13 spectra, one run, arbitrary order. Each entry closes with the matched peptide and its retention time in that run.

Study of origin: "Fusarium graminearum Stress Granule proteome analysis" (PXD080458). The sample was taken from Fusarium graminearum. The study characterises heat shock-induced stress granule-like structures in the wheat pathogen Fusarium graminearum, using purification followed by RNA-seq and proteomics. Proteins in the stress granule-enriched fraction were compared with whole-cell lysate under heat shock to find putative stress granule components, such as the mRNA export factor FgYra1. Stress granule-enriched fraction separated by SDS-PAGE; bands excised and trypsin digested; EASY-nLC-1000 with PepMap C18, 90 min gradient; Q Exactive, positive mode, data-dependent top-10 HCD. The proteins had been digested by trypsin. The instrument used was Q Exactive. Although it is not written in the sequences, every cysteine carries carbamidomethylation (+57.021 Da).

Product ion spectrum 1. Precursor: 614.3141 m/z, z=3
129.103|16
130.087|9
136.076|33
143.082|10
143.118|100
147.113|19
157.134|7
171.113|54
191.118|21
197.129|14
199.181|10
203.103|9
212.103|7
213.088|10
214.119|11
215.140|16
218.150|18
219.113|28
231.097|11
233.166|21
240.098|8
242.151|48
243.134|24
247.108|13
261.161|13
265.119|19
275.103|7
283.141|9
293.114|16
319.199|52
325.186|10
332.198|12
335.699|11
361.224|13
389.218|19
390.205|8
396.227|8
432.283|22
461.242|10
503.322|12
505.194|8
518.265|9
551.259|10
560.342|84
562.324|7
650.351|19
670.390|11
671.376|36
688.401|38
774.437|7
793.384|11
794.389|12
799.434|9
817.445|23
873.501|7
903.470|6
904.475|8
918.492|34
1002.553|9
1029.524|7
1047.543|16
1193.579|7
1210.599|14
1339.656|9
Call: GIAFIEYETEQGAITAK, confident, 99%
Interpreted peaks: 147.113 [y1], 218.150 [y2], 319.199 [y3], 432.283 [y4], 503.322 [y5], 560.342 [y6], 688.401 [y7], 817.445 [y8], 918.492 [y9], 1047.543 [y10], 1210.599 [y11], 171.113 [b2], 242.151 [b3], 389.218 [b4], 129.103 [y1-H2O], 130.087 [y1-NH3], 670.390 [y7-H2O], 671.376 [y7-NH3], 335.699 [y7-H2O++], 799.434 [y8-H2O], 1029.524 [y10-H2O], 1193.579 [y11-NH3], 143.118 [a2], 361.224 [a4], 191.118 [int. AF-CO], 197.129 [int. IT-H2O], 203.103 [int. ET-CO], 213.088 [int. ET-H2O], 215.140 [int. IT], 219.113 [int. AF], 231.097 [int. ET], 233.166 [int. FI-CO], 243.134 [int. IE], 261.161 [int. FI], 265.119 [int. EY-CO], 275.103 [int. EY-H2O], 293.114 [int. EY], 332.198 [int. IAF], 390.205 [int. FIE], 461.242 [int. AFIE], 136.076 [Imm-Y]
Elution time: 49.8 minutes

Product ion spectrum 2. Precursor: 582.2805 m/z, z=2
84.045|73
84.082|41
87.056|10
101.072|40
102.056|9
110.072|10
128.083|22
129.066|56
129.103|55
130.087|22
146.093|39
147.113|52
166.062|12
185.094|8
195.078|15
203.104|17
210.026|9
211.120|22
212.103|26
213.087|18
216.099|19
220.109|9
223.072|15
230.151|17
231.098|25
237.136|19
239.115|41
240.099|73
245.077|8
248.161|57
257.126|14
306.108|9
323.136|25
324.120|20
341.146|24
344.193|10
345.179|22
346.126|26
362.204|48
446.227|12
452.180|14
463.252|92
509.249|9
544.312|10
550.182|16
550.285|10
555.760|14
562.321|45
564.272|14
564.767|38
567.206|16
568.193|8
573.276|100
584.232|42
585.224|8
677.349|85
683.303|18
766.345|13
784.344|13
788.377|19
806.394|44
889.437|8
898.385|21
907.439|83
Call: QQTEDVTNTK, confident, 99%
Interpreted peaks: 147.113 [y1], 248.161 [y2], 362.204 [y3], 463.252 [y4], 562.321 [y5], 677.349 [y6], 806.394 [y7], 907.439 [y8], 257.126 [b2], 129.103 [y1-H2O], 130.087 [y1-NH3], 230.151 [y2-H2O], 344.193 [y3-H2O], 345.179 [y3-NH3], 446.227 [y4-NH3], 544.312 [y5-H2O], 788.377 [y7-H2O], 889.437 [y8-H2O], 509.249 [y9-H2O++], 239.115 [b2-H2O], 240.099 [b2-NH3], 341.146 [b3-NH3], 584.232 [b5-H2O], 683.303 [b6-H2O], 784.344 [b7-H2O], 898.385 [b8-H2O], 101.072 [a1], 573.276 [p-H2O++], 203.104 [int. TE-CO], 213.087 [int. TE-H2O], 216.099 [int. TN], 231.098 [int. TE], 245.077 [int. ED], 346.126 [int. TED], 84.045 [Imm-E-H2O], 84.082 [Imm-K-NH3], 87.056 [Imm-N], 102.056 [Imm-E]
Elution time: 11.5 minutes

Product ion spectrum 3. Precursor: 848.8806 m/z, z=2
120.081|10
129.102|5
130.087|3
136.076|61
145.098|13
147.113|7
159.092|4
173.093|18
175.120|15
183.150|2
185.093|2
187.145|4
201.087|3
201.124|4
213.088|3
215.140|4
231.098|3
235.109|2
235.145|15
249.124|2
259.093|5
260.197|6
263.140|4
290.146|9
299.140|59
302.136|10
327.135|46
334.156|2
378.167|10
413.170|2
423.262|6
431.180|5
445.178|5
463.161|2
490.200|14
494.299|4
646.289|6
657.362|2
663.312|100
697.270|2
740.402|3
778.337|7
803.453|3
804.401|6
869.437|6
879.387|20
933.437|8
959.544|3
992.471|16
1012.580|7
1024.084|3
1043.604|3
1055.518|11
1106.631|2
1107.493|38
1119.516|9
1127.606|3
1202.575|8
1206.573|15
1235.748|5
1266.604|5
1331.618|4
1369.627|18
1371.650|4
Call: TAEEFWEM(+15.99)YAYLK, confident, 99%
Interpreted peaks: 147.113 [y1], 260.197 [y2], 423.262 [y3], 494.299 [y4], 657.362 [y5], 804.401 [y6], 933.437 [y7], 1119.516 [y8], 1266.604 [y9], 173.093 [b2], 302.136 [b3], 431.180 [b4], 129.102 [y1-H2O], 130.087 [y1-NH3], 740.402 [y6-CH4SO], 1055.518 [y8-CH4SO], 413.170 [b4-H2O], 145.098 [a2], 120.081 [Imm-F], 136.076 [Imm-Y], 159.092 [Imm-W]
Looks chimeric with: YYYVDITDPFEDR (2+, m/z 848.38): 175.120 [y1], 290.146 [y2], 327.135 [b2], 490.200 [b3], 663.312 [y5], 778.337 [y6], 879.387 [y7], 992.471 [y8], 1107.493 [y9], 1206.573 [y10], 1369.627 [y11]
Elution time: 55.8 minutes

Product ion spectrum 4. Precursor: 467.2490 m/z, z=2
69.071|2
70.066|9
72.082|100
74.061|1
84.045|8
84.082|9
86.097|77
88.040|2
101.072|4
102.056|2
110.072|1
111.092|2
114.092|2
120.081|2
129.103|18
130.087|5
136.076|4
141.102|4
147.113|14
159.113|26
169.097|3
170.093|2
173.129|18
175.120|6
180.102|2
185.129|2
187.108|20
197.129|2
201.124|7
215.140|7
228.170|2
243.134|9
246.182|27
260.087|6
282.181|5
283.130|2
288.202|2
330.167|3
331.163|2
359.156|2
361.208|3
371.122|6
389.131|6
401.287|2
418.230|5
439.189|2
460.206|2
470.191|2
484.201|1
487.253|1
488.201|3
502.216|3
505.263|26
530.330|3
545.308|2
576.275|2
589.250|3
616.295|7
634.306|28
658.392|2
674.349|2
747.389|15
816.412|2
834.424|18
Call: VSIESGDVK, confident, 99%
Interpreted peaks: 147.113 [y1], 246.182 [y2], 361.208 [y3], 418.230 [y4], 505.263 [y5], 634.306 [y6], 747.389 [y7], 834.424 [y8], 187.108 [b2], 129.103 [y1-H2O], 130.087 [y1-NH3], 228.170 [y2-H2O], 487.253 [y5-H2O], 616.295 [y6-H2O], 816.412 [y8-H2O], 169.097 [b2-H2O], 282.181 [b3-H2O], 159.113 [a2], 173.129 [int. SI-CO], 201.124 [int. SI], 215.140 [int. IE-CO], 243.134 [int. IE], 260.087 [int. SGD], 330.167 [int. SIE], 359.156 [int. SGDV], 389.131 [int. ESGD], 72.082 [Imm-V], 84.045 [Imm-E-H2O], 84.082 [Imm-K-NH3], 86.097 [Imm-L/I], 88.040 [Imm-D], 102.056 [Imm-E]
Elution time: 21.5 minutes

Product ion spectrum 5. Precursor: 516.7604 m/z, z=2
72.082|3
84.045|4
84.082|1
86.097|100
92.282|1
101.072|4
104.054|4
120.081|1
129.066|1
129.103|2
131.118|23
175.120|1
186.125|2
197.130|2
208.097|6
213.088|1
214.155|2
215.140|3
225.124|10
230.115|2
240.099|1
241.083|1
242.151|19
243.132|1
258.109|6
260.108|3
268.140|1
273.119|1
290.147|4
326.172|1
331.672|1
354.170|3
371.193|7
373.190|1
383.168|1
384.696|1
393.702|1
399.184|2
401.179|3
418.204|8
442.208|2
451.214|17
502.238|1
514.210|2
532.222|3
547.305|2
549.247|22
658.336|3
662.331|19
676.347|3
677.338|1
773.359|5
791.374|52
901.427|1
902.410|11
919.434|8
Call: IQEIMQRD, confident, 99%
Interpreted peaks: 290.147 [y2], 418.204 [y3], 549.247 [y4], 662.331 [y5], 331.672 [y5++], 791.374 [y6], 919.434 [y7], 242.151 [b2], 371.193 [b3], 273.119 [y2-NH3], 401.179 [y3-NH3], 532.222 [y4-NH3], 773.359 [y6-H2O], 901.427 [y7-H2O], 902.410 [y7-NH3], 451.214 [y7-H2O++], 225.124 [b2-NH3], 354.170 [b3-NH3], 214.155 [a2], 215.140 [int. EI-CO], 230.115 [int. QE-CO], 240.099 [int. QE-H2O], 243.132 [int. EI], 258.109 [int. QE], 260.108 [int. MQ], 373.190 [int. IMQ], 84.045 [Imm-E-H2O], 86.097 [Imm-L/I], 101.072 [Imm-Q], 104.054 [Imm-M]
Elution time: 23.9 minutes

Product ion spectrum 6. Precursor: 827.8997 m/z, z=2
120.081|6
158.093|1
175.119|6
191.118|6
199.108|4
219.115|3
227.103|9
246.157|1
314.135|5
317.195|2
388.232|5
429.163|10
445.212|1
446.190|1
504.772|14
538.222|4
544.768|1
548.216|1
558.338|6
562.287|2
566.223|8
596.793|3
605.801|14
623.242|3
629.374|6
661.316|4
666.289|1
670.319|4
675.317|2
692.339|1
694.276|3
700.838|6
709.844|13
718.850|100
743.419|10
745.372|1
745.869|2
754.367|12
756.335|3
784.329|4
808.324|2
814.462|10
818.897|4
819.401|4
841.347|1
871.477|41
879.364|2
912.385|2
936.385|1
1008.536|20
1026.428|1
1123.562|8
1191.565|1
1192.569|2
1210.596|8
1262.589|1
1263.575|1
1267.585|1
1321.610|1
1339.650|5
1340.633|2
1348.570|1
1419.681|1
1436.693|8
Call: FAPESDHGANAGLAAAR, confident, 99%
Interpreted peaks: 175.119 [y1], 246.157 [y2], 317.195 [y3], 388.232 [y4], 558.338 [y6], 629.374 [y7], 743.419 [y8], 814.462 [y9], 871.477 [y10], 1008.536 [y11], 504.772 [y11++], 1123.562 [y12], 562.287 [y12++], 1210.596 [y13], 605.801 [y13++], 1339.650 [y14], 670.319 [y14++], 1436.693 [y15], 718.850 [y15++], 754.367 [y16++], 219.115 [b2], 445.212 [b4], 784.329 [b7], 841.347 [b8], 912.385 [b9], 1026.428 [b10], 1267.585 [b13], 158.093 [y1-NH3], 596.793 [y13-H2O++], 661.316 [y14-H2O++], 1419.681 [y15-NH3], 709.844 [y15-H2O++], 191.118 [a2], 756.335 [a7], 818.897 [p-H2O++], 199.108 [int. PE-CO], 227.103 [int. PE], 314.135 [int. PES], 429.163 [int. PESD], 566.223 [int. PESDH], 623.242 [int. PESDHG], 120.081 [Imm-F], 819.401 [p-H2O++ M+1]
Elution time: 24.5 minutes

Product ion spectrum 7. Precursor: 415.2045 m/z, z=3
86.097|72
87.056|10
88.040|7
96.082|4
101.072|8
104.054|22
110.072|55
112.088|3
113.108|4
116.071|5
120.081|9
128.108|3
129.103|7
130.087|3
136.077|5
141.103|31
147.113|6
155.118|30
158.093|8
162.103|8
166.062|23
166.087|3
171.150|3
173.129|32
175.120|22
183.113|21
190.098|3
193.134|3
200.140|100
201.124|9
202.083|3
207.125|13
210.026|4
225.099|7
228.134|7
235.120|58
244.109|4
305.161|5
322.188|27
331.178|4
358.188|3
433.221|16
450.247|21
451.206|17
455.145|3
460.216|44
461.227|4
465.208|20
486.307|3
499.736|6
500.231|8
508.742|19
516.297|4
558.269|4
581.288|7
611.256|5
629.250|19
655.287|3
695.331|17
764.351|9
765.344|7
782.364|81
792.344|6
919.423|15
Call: NIPHSNMQFR, confident, 99%
Interpreted peaks: 175.120 [y1], 322.188 [y2], 450.247 [y3], 581.288 [y4], 695.331 [y5], 782.364 [y6], 919.423 [y7], 460.216 [y7++], 508.742 [y8++], 228.134 [b2], 158.093 [y1-NH3], 305.161 [y2-NH3], 433.221 [y3-NH3], 764.351 [y6-H2O], 765.344 [y6-NH3], 451.206 [y7-H2O++], 499.736 [y8-H2O++], 500.231 [y8-NH3++], 87.056 [a1], 200.140 [a2], 202.083 [int. SN], 207.125 [int. PH-CO], 225.099 [int. HS], 235.120 [int. PH], 86.097 [Imm-L/I], 101.072 [Imm-Q], 104.054 [Imm-M], 110.072 [Imm-H], 112.088 [Imm-R-NH3], 120.081 [Imm-F]
Elution time: 26.1 minutes

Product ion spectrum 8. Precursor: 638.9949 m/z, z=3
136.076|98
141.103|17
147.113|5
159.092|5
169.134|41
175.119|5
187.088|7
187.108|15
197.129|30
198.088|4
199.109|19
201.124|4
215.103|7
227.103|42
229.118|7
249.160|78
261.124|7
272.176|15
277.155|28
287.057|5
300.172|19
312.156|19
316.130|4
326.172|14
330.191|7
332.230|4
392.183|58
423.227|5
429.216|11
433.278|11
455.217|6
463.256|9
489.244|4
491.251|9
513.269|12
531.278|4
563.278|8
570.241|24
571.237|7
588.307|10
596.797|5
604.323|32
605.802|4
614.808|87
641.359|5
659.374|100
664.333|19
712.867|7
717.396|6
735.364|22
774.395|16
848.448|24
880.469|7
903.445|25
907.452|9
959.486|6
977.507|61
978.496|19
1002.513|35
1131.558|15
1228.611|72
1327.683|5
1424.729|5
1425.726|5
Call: YLDVPVPEVEDPETGKK, confident, 99%
Interpreted peaks: 147.113 [y1], 332.230 [y3], 433.278 [y4], 659.374 [y6], 330.191 [y6++], 774.395 [y7], 903.445 [y8], 1002.513 [y9], 1131.558 [y10], 1228.611 [y11], 614.808 [y11++], 1327.683 [y12], 1424.729 [y13], 712.867 [y13++], 277.155 [b2], 392.183 [b3], 491.251 [b4], 588.307 [b5], 641.359 [y6-H2O], 605.802 [y11-H2O++], 249.160 [a2], 463.256 [a4], 169.134 [int. VP-CO], 187.108 [int. DV-CO], 197.129 [int. VP], 199.109 [int. PE-CO], 201.124 [int. LD-CO], 215.103 [int. DV], 227.103 [int. PE], 229.118 [int. LD], 312.156 [int. DVP], 326.172 [int. VPE], 423.227 [int. PVPE], 455.217 [int. PEVE], 513.269 [int. PETGK], 570.241 [int. PEVED], 136.076 [Imm-Y], 1425.726 [y13 M+1]
Elution time: 43.6 minutes

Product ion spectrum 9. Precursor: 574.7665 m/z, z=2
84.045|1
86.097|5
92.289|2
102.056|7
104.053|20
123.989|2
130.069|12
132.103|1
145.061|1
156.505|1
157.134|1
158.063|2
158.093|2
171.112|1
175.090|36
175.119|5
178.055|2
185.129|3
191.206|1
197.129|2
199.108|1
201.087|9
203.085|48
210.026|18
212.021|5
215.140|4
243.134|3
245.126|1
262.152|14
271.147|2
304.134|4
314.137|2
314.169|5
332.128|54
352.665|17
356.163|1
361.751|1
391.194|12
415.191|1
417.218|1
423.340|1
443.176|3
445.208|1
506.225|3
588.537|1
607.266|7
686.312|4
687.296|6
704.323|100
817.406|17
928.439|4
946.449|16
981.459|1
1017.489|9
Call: MAELPTDESR, confident, 99%
Interpreted peaks: 175.119 [y1], 262.152 [y2], 391.194 [y3], 506.225 [y4], 607.266 [y5], 704.323 [y6], 352.665 [y6++], 817.406 [y7], 946.449 [y8], 1017.489 [y9], 203.085 [b2], 332.128 [b3], 445.208 [b4], 158.093 [y1-NH3], 245.126 [y2-NH3], 686.312 [y6-H2O], 687.296 [y6-NH3], 928.439 [y8-H2O], 175.090 [a2], 417.218 [a4], 171.112 [int. PT-CO], 199.108 [int. PT], 201.087 [int. AE], 215.140 [int. EL-CO], 243.134 [int. EL], 314.137 [int. PTD], 314.169 [int. AEL], 443.176 [int. PTDE], 84.045 [Imm-E-H2O], 86.097 [Imm-L/I], 102.056 [Imm-E], 104.053 [Imm-M]
Elution time: 25.8 minutes

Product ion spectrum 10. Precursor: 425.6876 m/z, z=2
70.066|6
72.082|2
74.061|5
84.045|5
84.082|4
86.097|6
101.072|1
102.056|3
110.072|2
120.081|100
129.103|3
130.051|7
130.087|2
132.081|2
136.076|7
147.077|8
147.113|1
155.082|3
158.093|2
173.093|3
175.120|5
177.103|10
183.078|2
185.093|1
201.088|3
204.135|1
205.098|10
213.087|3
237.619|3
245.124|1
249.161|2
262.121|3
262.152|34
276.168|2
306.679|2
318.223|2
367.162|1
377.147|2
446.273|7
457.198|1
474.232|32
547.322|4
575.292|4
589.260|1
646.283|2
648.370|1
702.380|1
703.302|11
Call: FGGDPDSR, confident, 99%
Interpreted peaks: 175.120 [y1], 262.152 [y2], 474.232 [y4], 237.619 [y4++], 589.260 [y5], 646.283 [y6], 703.302 [y7], 205.098 [b2], 262.121 [b3], 377.147 [b4], 158.093 [y1-NH3], 245.124 [y2-NH3], 177.103 [a2], 185.093 [int. DP-CO], 213.087 [int. DP], 70.066 [Imm-P], 120.081 [Imm-F]
Elution time: 13.9 minutes

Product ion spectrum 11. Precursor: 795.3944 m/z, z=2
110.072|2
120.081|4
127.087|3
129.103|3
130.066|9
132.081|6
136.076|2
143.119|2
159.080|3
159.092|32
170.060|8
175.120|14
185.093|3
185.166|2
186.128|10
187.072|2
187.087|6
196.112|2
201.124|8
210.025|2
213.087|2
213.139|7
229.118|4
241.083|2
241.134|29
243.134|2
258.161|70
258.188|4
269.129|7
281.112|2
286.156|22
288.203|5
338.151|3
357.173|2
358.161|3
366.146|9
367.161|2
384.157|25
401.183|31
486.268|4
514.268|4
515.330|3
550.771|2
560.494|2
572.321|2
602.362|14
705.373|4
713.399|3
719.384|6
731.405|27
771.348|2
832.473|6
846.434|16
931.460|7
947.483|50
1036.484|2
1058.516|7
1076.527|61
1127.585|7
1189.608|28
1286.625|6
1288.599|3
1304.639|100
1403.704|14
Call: WVDIETDESNLLR, confident, 99%
Interpreted peaks: 175.120 [y1], 288.203 [y2], 515.330 [y4], 602.362 [y5], 731.405 [y6], 846.434 [y7], 947.483 [y8], 1076.527 [y9], 1189.608 [y10], 1304.639 [y11], 1403.704 [y12], 286.156 [b2], 401.183 [b3], 514.268 [b4], 713.399 [y6-H2O], 1058.516 [y9-H2O], 1286.625 [y11-H2O], 258.161 [a2], 201.124 [int. DI-CO], 229.118 [int. DI], 243.134 [int. IE], 358.161 [int. DIE], 159.092 [Imm-W]
Elution time: 50.2 minutes

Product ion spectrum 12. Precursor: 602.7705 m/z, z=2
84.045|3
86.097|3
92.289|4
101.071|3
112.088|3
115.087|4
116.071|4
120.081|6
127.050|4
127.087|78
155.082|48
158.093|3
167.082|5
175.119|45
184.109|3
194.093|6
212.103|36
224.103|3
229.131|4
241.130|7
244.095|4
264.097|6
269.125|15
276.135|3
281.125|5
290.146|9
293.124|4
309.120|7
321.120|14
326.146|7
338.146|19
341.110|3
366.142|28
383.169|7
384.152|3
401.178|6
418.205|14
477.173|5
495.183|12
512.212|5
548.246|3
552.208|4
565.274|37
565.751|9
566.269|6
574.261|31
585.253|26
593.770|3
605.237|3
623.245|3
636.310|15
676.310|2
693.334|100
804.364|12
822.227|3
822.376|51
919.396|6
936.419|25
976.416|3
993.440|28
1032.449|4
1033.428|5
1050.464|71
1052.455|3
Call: GPGGNEGAFQDR, confident, 99%
Interpreted peaks: 175.119 [y1], 290.146 [y2], 418.205 [y3], 565.274 [y4], 636.310 [y5], 693.334 [y6], 822.376 [y7], 936.419 [y8], 993.440 [y9], 1050.464 [y10], 574.261 [y11++], 155.082 [b2], 212.103 [b3], 269.125 [b4], 383.169 [b5], 512.212 [b6], 158.093 [y1-NH3], 401.178 [y3-NH3], 548.246 [y4-NH3], 676.310 [y6-NH3], 804.364 [y7-H2O], 919.396 [y8-NH3], 976.416 [y9-NH3], 1032.449 [y10-H2O], 1033.428 [y10-NH3], 565.751 [y11-NH3++], 194.093 [b3-H2O], 366.142 [b5-NH3], 495.183 [b6-NH3], 552.208 [b7-NH3], 623.245 [b8-NH3], 127.087 [a2], 184.109 [a3], 241.130 [a4], 593.770 [p-H2O++], 244.095 [int. NE], 276.135 [int. FQ], 326.146 [int. PGGN], 84.045 [Imm-E-H2O], 101.071 [Imm-Q], 112.088 [Imm-R-NH3], 120.081 [Imm-F]
Elution time: 18.6 minutes

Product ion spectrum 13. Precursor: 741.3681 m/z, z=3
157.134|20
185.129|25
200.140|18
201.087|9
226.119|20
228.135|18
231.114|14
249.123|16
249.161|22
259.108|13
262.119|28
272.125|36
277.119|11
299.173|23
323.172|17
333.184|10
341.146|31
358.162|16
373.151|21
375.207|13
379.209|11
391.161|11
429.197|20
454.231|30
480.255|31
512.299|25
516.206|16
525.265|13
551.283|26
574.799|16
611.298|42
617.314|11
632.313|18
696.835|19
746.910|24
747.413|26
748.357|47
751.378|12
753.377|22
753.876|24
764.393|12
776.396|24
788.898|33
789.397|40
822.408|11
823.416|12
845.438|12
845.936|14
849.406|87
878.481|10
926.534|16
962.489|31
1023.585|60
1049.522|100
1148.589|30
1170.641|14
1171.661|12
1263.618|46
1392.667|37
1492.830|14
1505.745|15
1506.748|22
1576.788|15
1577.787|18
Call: AAEFNIALEDVSITHMTFGR, confident, 99%
Interpreted peaks: 379.209 [y3], 480.255 [y4], 611.298 [y5], 748.357 [y6], 849.406 [y7], 962.489 [y8], 1049.522 [y9], 525.265 [y9++], 1148.589 [y10], 574.799 [y10++], 1263.618 [y11], 632.313 [y11++], 1392.667 [y12], 696.835 [y12++], 1505.745 [y13], 753.377 [y13++], 1576.788 [y14], 788.898 [y14++], 845.438 [y15++], 272.125 [b3], 516.206 [b5-NH3], 157.134 [int. IA-CO], 185.129 [int. IA], 200.140 [int. NI-CO], 201.087 [int. AE], 228.135 [int. NI], 231.114 [int. TF-H2O], 249.123 [int. TF], 259.108 [int. EF-H2O], 262.119 [int. FN], 277.119 [int. EF], 299.173 [int. NIA], 358.162 [int. LED], 373.151 [int. EFN-H2O], 391.161 [int. EFN], 429.197 [int. ALED], 753.876 [y13++ M+1], 789.397 [y14++ M+1], 845.936 [y15++ M+1], 1506.748 [y13 M+1], 1577.787 [y14 M+1]
Elution time: 60.6 minutes